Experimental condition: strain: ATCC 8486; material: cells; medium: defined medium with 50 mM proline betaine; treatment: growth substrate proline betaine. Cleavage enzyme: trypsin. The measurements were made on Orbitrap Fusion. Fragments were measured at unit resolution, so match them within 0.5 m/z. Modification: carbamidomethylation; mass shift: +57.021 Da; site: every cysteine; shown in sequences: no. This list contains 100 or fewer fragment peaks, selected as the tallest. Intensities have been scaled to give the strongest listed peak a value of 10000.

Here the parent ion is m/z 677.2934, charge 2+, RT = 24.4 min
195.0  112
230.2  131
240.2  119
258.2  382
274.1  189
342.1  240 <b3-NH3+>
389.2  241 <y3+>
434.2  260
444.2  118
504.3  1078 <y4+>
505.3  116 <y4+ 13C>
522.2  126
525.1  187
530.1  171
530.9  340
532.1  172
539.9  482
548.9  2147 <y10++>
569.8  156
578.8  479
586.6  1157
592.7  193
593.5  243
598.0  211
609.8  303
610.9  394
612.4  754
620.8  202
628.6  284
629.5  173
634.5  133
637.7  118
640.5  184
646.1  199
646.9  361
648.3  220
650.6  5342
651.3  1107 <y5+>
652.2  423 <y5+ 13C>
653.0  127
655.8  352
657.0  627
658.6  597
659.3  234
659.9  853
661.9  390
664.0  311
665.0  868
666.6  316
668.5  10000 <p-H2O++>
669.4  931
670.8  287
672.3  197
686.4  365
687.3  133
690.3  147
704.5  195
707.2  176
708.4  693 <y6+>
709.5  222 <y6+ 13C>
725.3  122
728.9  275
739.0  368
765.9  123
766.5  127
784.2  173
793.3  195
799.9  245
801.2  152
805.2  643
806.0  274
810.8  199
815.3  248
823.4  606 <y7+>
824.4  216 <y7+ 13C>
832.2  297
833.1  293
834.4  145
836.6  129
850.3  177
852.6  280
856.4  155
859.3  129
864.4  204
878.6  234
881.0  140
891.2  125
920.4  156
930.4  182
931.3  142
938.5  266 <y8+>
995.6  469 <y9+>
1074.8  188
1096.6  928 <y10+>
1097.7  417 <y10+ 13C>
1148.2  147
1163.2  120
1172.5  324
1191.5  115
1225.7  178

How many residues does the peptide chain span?
It has 12 residues.

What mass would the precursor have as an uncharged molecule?
Mass (neutral) 1352.572 Da, computed as (m/z − 1.00728) × 2.

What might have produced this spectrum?
QETGDDGFDLEK
Match probability: 99%

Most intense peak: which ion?
The peak at m/z 668.5 is p-H2O++: the whole peptide after loss of water.

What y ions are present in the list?
y3, y4, y5, y6, y7, y8, y9 and y10.